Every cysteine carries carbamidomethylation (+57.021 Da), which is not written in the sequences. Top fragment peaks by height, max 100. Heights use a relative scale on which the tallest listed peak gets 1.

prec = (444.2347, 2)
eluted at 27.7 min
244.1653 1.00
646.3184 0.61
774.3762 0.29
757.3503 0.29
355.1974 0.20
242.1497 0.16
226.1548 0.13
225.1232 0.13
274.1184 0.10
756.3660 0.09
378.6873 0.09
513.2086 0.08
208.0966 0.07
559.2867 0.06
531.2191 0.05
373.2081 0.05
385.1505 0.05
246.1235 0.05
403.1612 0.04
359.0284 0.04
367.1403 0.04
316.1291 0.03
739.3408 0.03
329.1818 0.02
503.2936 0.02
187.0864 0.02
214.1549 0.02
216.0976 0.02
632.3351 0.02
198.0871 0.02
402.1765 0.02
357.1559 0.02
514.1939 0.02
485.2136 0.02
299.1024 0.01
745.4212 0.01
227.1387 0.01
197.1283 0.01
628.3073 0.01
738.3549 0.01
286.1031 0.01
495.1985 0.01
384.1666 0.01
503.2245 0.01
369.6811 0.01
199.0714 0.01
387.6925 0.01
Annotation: 198.0871 [internal-QS-H2O], 214.1549 [a2], 216.0976 [internal-QS], 225.1232 [b2-NH3], 226.1548 [y2-H2O], 227.1387 [y2-NH3], 242.1497 [b2], 244.1653 [y2], 246.1235 [internal-SW-CO], 274.1184 [internal-SW], 316.1291 [internal-WE], 329.1818 [b3], 355.1974 [y3-H2O], 373.2081 [y3], 378.6873 [y6-H2O 2+], 384.1666 [internal-QSW-H2O], 385.1505 [internal-SWE-H2O], 387.6925 [y6 2+], 402.1765 [internal-QSW], 403.1612 [internal-SWE], 531.2191 [internal-QSWE], 559.2867 [y4], 628.3073 [y5-H2O], 646.3184 [y5], 756.3660 [y6-H2O], 757.3503 [y6-NH3], 774.3762 [y6]
Top hit: IQSWEPK - 0.99
Molecular formula: C41H62N10O12 | Calculated mass: 886.4549 Da | Precursor mass error: -0.0 ppm | Explained intensity: 88% | Bond coverage: 5 of 6 | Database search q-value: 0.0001 | From protein: NADH dehydrogenase [ubiquinone] 1 alpha subcomplex subunit (CTHT_0027690, G0S775) | Measured neutral mass: 886.455 Da | Order not fixed by the main ion series: P6-K7

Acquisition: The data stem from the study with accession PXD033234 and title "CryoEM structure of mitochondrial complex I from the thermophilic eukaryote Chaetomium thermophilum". Organism: Thermochaetoides thermophila. Sample conditions: material: purified mitochondrial complex I. Proteins were digested with trypsin. Recorded with HCD fragmentation (instrument: Orbitrap Fusion Lumos).